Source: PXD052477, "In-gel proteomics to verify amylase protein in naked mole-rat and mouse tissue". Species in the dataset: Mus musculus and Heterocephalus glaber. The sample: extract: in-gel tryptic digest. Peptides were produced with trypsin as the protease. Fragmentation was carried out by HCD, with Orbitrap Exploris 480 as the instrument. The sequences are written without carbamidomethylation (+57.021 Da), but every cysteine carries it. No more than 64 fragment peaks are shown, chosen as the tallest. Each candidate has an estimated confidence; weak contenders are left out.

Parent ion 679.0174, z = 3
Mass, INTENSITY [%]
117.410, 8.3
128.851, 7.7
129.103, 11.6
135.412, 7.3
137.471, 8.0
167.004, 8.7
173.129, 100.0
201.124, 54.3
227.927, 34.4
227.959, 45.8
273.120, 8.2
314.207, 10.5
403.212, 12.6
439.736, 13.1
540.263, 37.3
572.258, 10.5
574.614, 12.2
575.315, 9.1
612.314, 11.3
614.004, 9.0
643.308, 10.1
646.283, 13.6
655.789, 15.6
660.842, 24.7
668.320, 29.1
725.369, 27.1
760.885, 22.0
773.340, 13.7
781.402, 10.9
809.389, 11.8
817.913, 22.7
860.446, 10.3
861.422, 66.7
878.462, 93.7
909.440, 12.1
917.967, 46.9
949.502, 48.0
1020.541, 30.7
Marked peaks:
m/z 403.212: y3
m/z 540.263: y4
m/z 668.320: y5
m/z 781.402: y6
m/z 878.462: y7
m/z 439.736: y7^2
m/z 949.502: y8
m/z 1020.541: y9
m/z 660.842: y12^2
m/z 725.369: y13^2
m/z 760.885: y14^2
m/z 817.913: y15^2
m/z 861.422: y16^2
m/z 574.614: y16^3
m/z 917.967: y17^2
m/z 612.314: y17^3
m/z 201.124: b2
m/z 314.207: b3
m/z 809.389: y15-NH3^2
m/z 909.440: y17-NH3^2
m/z 173.129: a2
m/z 273.120: SNA internal
Suggested sequence: SLLSNAEGN[Deamidated]KAAPIQHNNR
Match confidence: fairly confident
Modifications: deamidation on N9
Formula: C84H139N29O30
Monoisotopic mass: 2034.0243 Da
Precursor mass error: +3.0 ppm
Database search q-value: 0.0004
From protein: Carbonic anhydrase (Ca1, A0AAX6ST34)
Neutral mass: 2034.030 Da